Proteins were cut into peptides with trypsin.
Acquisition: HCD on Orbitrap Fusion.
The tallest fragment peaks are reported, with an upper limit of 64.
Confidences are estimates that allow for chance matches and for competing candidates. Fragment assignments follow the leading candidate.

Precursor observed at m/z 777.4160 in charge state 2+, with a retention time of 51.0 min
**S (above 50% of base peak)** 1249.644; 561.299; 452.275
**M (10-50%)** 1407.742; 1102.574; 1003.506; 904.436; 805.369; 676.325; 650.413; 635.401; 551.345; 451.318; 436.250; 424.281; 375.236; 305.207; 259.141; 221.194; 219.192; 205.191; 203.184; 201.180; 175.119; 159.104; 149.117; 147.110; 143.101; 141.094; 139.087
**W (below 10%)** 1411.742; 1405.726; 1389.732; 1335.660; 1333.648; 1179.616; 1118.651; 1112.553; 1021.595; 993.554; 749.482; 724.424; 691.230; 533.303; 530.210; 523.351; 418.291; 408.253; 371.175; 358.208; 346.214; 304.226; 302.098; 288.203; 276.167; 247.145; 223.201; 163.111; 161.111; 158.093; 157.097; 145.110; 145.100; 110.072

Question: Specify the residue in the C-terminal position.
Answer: Arginine [R].

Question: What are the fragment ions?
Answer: 175.119 is y1 +R; 276.167 is y2 +T; 375.236 is y3 +V; 561.299 is y5 +GE; 676.325 is y6 +N(deam); 805.369 is y7 +E; 904.436 is y8 +V; 1003.506 is y9 +V; 1102.574 is y10 +V; 452.275 is b1 +(itraq8)-F; 551.345 is b2 +V; 650.413 is b3 +V; 749.482 is b4 +V; 993.554 is b6 +EN(deam); 1179.616 is b8 +GE; 158.093 is y1-NH3; 259.141 is y2-NH3; 358.208 is y3-NH3; 424.281 is a1; 523.351 is a2; 302.098 is int. EN(deam)G

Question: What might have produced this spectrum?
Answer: {"(itraq8)-FVVVEN(deam)GEVTR": 0.90}

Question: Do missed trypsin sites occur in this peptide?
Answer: No missed sites.

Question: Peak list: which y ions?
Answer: y1, y2, y3, y5, y6, y7, y8, y9 and y10.